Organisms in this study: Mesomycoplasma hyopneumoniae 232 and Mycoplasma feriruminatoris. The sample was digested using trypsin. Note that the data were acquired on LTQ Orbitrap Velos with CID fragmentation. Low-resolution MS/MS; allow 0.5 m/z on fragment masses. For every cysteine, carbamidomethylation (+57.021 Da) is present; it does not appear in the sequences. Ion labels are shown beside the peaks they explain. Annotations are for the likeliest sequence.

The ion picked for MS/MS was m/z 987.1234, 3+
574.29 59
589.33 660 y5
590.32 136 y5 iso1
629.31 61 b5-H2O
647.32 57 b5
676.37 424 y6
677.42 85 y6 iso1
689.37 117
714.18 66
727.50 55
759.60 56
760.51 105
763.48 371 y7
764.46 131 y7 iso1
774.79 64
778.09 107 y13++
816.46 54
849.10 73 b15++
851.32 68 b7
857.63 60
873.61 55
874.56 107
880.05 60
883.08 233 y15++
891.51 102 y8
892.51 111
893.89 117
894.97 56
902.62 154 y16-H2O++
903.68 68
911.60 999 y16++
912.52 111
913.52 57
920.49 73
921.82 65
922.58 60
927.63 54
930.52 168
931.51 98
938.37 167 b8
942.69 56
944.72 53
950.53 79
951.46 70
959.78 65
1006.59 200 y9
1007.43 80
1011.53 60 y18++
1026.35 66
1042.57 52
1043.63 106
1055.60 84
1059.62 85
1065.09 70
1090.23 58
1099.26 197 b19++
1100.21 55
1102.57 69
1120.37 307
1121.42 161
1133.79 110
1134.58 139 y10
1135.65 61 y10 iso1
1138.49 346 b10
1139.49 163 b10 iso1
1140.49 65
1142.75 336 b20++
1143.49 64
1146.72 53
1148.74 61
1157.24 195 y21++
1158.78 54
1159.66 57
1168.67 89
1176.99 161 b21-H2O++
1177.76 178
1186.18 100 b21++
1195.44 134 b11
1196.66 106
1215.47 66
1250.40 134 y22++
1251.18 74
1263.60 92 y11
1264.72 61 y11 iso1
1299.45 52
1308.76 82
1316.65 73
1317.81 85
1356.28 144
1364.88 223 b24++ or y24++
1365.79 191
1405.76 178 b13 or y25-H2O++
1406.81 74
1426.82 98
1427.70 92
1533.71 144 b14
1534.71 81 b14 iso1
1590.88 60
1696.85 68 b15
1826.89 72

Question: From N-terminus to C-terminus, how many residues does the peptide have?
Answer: 26 residues.

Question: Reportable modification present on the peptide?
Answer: Yes. On the peptide: oxidation on M7.

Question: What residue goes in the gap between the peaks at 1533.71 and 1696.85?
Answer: Delta = 163.14; match: tyrosine (Y) (residue mass 163.06).

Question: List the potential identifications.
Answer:
  MVTEWGM[+15.9949]SSLGPIQYEQDQSSPFLGR: fairly confident

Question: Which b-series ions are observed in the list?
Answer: b5, b7, b8, b10, b11, b14, b15, b19, b20 and b21.